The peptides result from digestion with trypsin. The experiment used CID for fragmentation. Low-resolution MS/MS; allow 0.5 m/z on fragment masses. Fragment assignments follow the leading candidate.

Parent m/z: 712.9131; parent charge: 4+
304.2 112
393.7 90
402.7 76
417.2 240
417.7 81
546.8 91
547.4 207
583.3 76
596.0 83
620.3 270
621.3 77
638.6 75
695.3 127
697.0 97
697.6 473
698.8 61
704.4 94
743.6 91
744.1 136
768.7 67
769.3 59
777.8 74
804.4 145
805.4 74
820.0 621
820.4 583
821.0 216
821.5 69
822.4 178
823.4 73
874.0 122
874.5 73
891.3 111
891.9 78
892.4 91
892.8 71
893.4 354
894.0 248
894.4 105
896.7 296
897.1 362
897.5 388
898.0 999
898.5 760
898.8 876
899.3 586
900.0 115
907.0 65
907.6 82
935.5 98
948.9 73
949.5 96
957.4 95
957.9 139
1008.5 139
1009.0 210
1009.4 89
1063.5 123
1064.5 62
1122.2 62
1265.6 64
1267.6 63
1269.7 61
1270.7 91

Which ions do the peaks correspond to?
y2++ = 304.2, y4++ = 417.2, y8+++ = 547.4, y9+++ = 596.0, b3 = 620.3, b3 M+1 = 621.3, y13+++ = 744.1, b5-H2O = 804.4, b5-H2O M+1 = 805.4, y8++ = 820.4, b5 = 822.4, b5 M+1 = 823.4, y9++ = 893.4, b6 = 935.5, y10++ = 957.9, b12++ = 1009.0, b7 = 1063.5

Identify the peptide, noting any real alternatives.
[TMTpro]-SLDTTLQFPFK[TMTpro]EPEK[TMTpro]R (prob. 99%)

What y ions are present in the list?
y2, y4, y8, y9, y10 and y13.